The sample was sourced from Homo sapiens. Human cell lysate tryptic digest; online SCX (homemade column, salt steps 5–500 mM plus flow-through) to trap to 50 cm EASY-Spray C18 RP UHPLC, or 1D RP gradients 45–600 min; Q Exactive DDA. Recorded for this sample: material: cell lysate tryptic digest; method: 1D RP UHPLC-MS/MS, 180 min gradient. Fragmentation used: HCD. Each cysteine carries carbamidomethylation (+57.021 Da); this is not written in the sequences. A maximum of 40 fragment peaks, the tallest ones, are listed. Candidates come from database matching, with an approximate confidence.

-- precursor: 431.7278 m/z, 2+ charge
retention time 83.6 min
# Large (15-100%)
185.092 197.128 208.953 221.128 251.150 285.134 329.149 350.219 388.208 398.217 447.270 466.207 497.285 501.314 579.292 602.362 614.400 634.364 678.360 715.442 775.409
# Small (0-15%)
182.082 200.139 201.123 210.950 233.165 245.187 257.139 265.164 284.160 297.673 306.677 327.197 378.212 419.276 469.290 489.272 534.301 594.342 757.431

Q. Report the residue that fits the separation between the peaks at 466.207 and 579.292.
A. The gap equals 113.085 and corresponds to leucine or isoleucine (L/I), which has a residue mass of 113.084.

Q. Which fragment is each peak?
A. 182.082: y1; 185.092: b2; 284.160: b3; 329.149: y2; 350.219: int VLH; 388.208: y6++; 398.217: int LHF; 447.270: int PVLH; 466.207: y3; 497.285: int VLHF; 534.301: b5; 579.292: y4; 594.342: int PVLHF; 678.360: y5; 775.409: y6

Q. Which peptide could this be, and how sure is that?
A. SPVLHFY
Probability: 0.99

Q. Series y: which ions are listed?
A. y1, y2, y3, y4, y5 and y6.

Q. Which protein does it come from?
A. Phosphoribosylformylglycinamidine synthase (PFAS, O15067), residues 2 to 8.